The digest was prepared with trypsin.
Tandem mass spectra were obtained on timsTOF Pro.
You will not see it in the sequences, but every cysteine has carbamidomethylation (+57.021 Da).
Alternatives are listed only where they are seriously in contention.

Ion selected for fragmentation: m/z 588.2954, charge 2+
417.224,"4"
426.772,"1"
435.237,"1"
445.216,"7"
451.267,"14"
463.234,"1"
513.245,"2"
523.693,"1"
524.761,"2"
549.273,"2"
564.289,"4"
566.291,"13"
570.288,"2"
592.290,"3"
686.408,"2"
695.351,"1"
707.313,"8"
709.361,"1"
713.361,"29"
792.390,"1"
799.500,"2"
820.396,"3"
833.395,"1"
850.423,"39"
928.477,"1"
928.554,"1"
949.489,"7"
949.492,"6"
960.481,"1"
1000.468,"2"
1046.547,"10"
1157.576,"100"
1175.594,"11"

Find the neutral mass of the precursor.
Evaluating 2 × (m/z − 1.00728) gives 1174.576 Da.

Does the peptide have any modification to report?
No, none to report.

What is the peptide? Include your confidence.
{"EPVHFDLYR": "99%"}

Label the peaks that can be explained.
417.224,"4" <none>
426.772,"1" <none>
435.237,"1" <a(4)>
445.216,"7" <b(4)-H2O>
451.267,"14" <y(3)>
463.234,"1" <b(4)>
513.245,"2" <internal-HFDL>
523.693,"1" <none>
524.761,"2" <none>
549.273,"2" <y(4)-NH3>
564.289,"4" <none>
566.291,"13" <y(4)>
570.288,"2" <none>
592.290,"3" <b(5)-H2O>
686.408,"2" <none>
695.351,"1" <y(5)-H2O>
707.313,"8" <b(6)-H2O>
709.361,"1" <none>
713.361,"29" <y(5)>
792.390,"1" <none>
799.500,"2" <none>
820.396,"3" <b(7)-H2O>
833.395,"1" <y(6)-NH3>
850.423,"39" <y(6)>
928.477,"1" <none>
928.554,"1" <none>
949.489,"7" <y(7)>
949.492,"6" <none>
960.481,"1" <none>
1000.468,"2" <none>
1046.547,"10" <y(8)>
1157.576,"100" <none>
1175.594,"11" <none>

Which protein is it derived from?
Large ribosomal subunit protein bL25 (rplY, B8GZU9), residues 87 to 95.

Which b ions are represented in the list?
b4.

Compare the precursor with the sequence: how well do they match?
The theoretical value, m/z 588.2958, yields a relative error of -0.7 ppm.

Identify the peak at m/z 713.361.
The signal at m/z 713.361 is annotated y(5): the last 5 residues (FDLYR), charge 1+.